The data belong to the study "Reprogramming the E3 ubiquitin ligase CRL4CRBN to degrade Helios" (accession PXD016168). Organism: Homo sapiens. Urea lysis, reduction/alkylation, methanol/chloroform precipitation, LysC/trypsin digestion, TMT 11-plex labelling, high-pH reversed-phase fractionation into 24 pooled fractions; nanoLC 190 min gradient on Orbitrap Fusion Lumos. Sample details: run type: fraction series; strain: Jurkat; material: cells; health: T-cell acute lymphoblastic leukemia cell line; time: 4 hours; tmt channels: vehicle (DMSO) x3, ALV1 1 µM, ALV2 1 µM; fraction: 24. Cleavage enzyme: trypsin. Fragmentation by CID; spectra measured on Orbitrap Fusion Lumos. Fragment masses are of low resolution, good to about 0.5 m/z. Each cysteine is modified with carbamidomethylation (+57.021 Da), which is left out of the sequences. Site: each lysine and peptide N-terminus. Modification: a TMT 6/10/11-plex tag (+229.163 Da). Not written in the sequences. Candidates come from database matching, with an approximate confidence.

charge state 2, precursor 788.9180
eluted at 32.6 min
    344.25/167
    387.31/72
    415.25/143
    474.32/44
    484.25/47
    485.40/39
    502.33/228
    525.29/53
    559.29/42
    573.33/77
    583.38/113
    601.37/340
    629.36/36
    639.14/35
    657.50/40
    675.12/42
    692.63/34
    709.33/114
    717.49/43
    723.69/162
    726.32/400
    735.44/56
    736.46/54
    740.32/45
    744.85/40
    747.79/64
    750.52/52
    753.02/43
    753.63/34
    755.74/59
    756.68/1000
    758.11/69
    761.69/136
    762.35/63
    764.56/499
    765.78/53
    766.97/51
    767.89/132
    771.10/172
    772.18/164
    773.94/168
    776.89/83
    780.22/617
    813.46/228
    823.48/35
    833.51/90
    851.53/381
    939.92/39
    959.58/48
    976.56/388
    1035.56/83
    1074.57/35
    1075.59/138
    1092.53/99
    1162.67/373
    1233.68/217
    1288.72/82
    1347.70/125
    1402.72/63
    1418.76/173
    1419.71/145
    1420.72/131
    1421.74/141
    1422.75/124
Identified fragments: 344.25 (b1), 387.31 (a2), 415.25 (b2), 474.32 (a3), 484.25 (b3-H2O), 502.33 (b3), 525.29 (y5-NH3), 583.38 (b4-H2O), 601.37 (b4), 629.36 (y6), 709.33 (y7-NH3), 726.32 (y7), 764.56 (b5), 780.22 (parent-H2O^2+), 813.46 (y8), 823.48 (a6), 833.51 (b6-H2O), 851.53 (b6), 959.58 (y9-NH3), 976.56 (y9), 1035.56 (b8), 1074.57 (b9-H2O), 1075.59 (y10), 1092.53 (b9), 1162.67 (y11), 1233.68 (y12), 1288.72 (b11), 1402.72 (b12)
Putative peptide: NASVYSPSGPVNR [firm, 99%]
Elemental formula: C65[13C]4H110N19[15N]O22
Mass error: +0.4 ppm
Explained intensity: 57%
Bonds covered: 11 of 12
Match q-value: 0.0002
Source protein: E3 ubiquitin-protein ligase Topors (TOPORS, Q9NS56)
Position in protein: 189-201
Species: Homo sapiens
Order not shown by the fragments: P10-V11